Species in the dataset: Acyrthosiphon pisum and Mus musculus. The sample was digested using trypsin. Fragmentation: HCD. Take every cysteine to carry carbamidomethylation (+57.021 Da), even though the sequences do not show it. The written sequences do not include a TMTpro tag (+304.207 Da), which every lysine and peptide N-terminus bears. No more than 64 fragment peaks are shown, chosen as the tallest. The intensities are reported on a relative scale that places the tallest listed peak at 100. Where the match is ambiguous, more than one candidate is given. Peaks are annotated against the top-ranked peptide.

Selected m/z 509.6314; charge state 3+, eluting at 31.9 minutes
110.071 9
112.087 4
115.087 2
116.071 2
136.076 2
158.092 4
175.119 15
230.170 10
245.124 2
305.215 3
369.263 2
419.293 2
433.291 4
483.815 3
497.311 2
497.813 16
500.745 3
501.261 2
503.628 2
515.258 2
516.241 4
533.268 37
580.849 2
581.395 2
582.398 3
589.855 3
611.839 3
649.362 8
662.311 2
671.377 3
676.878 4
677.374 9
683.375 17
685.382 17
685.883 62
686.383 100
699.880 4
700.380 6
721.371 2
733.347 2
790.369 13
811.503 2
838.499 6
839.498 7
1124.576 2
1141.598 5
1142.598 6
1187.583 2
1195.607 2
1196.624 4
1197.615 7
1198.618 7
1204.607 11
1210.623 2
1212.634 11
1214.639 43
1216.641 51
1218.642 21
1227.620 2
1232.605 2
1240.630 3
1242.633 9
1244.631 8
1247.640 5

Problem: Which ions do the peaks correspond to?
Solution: y1 +R = 175.119, y5 = 533.268, y6 +E = 662.311, y7 +A = 733.347, y8 +G = 790.369, b1²⁺ +K = 369.263, b3²⁺ +GA = 433.291, b4²⁺ +E = 497.813, b6²⁺ +PS = 589.855, y1-NH3 = 158.092, y2-NH3 = 245.124, y5-H2O = 515.258, y5-NH3 = 516.241, b6-H2O²⁺ = 580.849, p-H2O³⁺ = 503.628, immonium R-NH3 = 112.087, cleaved tag = 305.215

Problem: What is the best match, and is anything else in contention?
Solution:
  KGAEPSSSR, 0.99

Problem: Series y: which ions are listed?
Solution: y1, y5, y6, y7 and y8.